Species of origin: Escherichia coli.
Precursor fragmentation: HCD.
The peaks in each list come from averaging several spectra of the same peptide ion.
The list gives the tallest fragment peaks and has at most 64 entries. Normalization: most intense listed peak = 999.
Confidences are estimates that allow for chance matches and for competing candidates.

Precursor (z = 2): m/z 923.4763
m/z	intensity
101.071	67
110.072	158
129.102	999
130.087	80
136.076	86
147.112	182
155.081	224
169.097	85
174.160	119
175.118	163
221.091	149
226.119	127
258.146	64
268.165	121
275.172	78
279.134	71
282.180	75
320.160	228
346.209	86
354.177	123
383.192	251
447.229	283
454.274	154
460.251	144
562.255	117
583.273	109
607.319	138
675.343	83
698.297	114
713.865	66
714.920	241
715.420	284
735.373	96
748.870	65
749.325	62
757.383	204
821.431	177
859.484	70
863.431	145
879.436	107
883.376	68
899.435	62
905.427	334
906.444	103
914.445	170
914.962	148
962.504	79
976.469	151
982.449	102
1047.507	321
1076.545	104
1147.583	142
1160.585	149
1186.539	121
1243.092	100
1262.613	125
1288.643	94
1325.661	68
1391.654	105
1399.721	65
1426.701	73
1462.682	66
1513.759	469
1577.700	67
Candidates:
1. GFKPQQIAATELN(deam)GNTR: near certain, 99%
Mods: deamidation on N13
Calculated monoisotopic mass: 1844.9381 Da
Protein match: Putative D-alanyl-D-alanine carboxypeptidase (yfeW, P77619)
Protein's organism: Escherichia coli
Ion assignments:
101.071	67	immonium Q
110.072	158	?
129.102	999	?
130.087	80	?
136.076	86	?
147.112	182	?
155.081	224	?
169.097	85	?
174.160	119	?
175.118	163	y1+
221.091	149	?
226.119	127	?
258.146	64	?
268.165	121	?
275.172	78	?
279.134	71	?
282.180	75	?
320.160	228	?
346.209	86	?
354.177	123	int. PQQ
383.192	251	?
447.229	283	y4+
454.274	154	?
460.251	144	?
562.255	117	y5+
583.273	109	?
607.319	138	?
675.343	83	y6+
698.297	114	?
713.865	66	?
714.920	241	?
715.420	284	?
735.373	96	?
748.870	65	y14-NH3++
749.325	62	?
757.383	204	y14++
821.431	177	y15++
859.484	70	?
863.431	145	?
879.436	107	?
883.376	68	?
899.435	62	?
905.427	334	y8+
906.444	103	y8+ isotope
914.445	170	?
914.962	148	prec-NH3++
962.504	79	?
976.469	151	y9+
982.449	102	?
1047.507	321	y10+
1076.545	104	?
1147.583	142	?
1160.585	149	y11+
1186.539	121	?
1243.092	100	?
1262.613	125	?
1288.643	94	y12+
1325.661	68	?
1391.654	105	?
1399.721	65	b13+
1426.701	73	?
1462.682	66	?
1513.759	469	y14+
1577.700	67	?